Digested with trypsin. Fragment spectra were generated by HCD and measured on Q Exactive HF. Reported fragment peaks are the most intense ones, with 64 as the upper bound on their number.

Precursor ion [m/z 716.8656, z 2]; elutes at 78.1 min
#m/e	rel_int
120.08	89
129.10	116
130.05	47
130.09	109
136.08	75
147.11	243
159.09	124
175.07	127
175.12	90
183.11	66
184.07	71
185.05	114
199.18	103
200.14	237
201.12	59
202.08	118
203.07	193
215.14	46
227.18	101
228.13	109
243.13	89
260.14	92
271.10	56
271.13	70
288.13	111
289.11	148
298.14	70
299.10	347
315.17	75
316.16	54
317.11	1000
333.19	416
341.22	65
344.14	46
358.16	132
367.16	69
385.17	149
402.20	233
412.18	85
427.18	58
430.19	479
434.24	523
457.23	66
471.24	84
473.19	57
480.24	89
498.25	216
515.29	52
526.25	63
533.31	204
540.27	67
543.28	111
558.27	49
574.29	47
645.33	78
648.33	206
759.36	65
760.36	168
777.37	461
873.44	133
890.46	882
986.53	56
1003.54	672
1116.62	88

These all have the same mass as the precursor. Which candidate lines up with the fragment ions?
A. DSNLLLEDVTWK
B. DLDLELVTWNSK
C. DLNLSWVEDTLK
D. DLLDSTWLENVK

A
For the b and y ions, the match counts are 13 for A, 3 for B, 3 for C and 2 for D.

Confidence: near certain
Fragment ions: 129.10 [y1-H2O]; 130.09 [y1-NH3]; 147.11 [y1]; 159.09 [immonium W]; 175.07 [a2]; 183.11 [int. VT-H2O]; 184.07 [int. SN-H2O]; 185.05 [b2-H2O]; 199.18 [int. LL-CO]; 200.14 [int. NL-CO]; 201.12 [int. VT]; 202.08 [int. SN]; 203.07 [b2]; 215.14 [int. LE-CO]; 227.18 [int. LL]; 228.13 [int. NL]; 243.13 [int. LE]; 260.14 [int. TW-CO]; 288.13 [int. TW]; 289.11 [a3]; 299.10 [b3-H2O]; 317.11 [b3]; 333.19 [y2]; 341.22 [int. NLL]; 344.14 [int. EDV]; 358.16 [int. LED]; 402.20 [a4]; 412.18 [b4-H2O]; 430.19 [b4]; 434.24 [y3]; 457.23 [int. LEDV]; 471.24 [int. LLED]; 526.25 [b5-NH3]; 533.31 [y4]; 543.28 [b5]; 648.33 [y5]; 759.36 [y6-H2O]; 777.37 [y6]; 873.44 [y7-NH3]; 890.46 [y7]; 1003.54 [y8]; 1116.62 [y9]